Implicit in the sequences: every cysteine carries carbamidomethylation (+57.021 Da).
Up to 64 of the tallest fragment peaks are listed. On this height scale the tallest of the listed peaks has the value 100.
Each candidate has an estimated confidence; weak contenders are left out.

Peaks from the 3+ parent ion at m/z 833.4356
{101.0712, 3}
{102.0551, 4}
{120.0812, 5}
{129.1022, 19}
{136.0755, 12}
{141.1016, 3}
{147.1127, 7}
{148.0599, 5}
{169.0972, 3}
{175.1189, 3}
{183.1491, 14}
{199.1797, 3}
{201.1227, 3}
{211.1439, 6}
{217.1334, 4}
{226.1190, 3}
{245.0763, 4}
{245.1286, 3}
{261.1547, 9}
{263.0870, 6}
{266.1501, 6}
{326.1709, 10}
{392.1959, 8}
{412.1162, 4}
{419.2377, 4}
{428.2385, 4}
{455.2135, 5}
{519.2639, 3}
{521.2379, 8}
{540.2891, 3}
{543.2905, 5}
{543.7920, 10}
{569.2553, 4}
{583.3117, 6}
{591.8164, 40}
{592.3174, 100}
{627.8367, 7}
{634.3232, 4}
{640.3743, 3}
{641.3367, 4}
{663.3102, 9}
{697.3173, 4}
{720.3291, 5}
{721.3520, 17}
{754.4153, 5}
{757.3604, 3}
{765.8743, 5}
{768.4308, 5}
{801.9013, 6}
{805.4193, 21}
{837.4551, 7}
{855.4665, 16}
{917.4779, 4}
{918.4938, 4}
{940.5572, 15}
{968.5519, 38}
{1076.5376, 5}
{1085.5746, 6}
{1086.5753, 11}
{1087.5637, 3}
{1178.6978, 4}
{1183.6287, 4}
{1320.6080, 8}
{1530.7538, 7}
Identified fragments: y(1) (147.1127); y(2) (261.1547); y(3) (392.1959); y(4) (521.2379); y(5) (634.3232); y(6) (721.3520); y(9) (1076.5376); y(11) (1320.6080); y(13) (1530.7538); y(13)++ (765.8743); b(5) (640.3743); b(6) (768.4308); b(7) (855.4665); b(7)++ (428.2385); b(8) (968.5519); b(10) (1178.6978); y(1)-H2O (129.1022); y(13)-NH3++ (757.3604); b(7)-H2O (837.4551); b(7)-H2O++ (419.2377); a(2) (199.1797); a(8) (940.5572); internal PID (326.1709); internal PIDE (455.2135); internal PIDEN (569.2553); internal PIDENQ (697.3173); immonium Q (101.0712); immonium E (102.0551)
Candidate: LIRQEQSLPIDENQLSLEMNK 99%
Calculated monoisotopic mass: 2497.2846 Da | Precursor mass error: +0.1 ppm | Share of listed intensity explained: 40% | Bonds covered: 12 of 20 | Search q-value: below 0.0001 | Protein: Neprilysin (Mme, Q61391) | Position in protein: 255-275

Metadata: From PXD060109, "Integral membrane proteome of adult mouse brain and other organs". Sampled organism(s): Mus musculus. Recorded for this sample: genotype: wild type; material: kidney; extract: integral membrane fraction (carbonate-extracted); time: adult. Proteins were proteolysed with trypsin.